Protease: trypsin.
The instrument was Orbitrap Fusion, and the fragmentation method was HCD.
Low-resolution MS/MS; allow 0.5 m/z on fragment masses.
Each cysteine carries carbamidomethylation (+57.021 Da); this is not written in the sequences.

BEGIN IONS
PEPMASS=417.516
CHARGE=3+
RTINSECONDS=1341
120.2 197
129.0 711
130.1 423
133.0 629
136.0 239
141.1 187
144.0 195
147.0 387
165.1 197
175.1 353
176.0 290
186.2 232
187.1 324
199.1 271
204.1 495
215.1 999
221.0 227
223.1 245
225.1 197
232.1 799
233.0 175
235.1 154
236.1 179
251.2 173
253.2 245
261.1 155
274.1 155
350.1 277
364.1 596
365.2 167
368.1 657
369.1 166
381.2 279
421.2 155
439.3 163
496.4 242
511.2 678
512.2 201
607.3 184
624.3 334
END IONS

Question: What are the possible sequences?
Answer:
- CVDDHIFCGK - 0.99

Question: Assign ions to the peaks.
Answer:
ion	m/z
immonium F	120.2
y(1)-18	129.0
a(1)	133.0
y(1)	147.0
y(2)	204.1
a(2)	232.1
y(3)	364.1
y(3) iso1	365.2
y(6)(2+)	381.2
y(8)(2+)	496.4
y(4)	511.2
y(4) iso1	512.2
y(5)-17	607.3
y(5)	624.3

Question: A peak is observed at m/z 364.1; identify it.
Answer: What appears at m/z 364.1 is y(3), namely the last 3 residues (CGK), charge 1+.

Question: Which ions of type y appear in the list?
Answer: y1, y2, y3, y4, y5, y6 and y8.

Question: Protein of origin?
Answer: Disintegrin and metalloproteinase domain-containing protein 1a-like (A0A4X1TCR5), residues 589 to 598 (not unique: other genes encoding it, 7).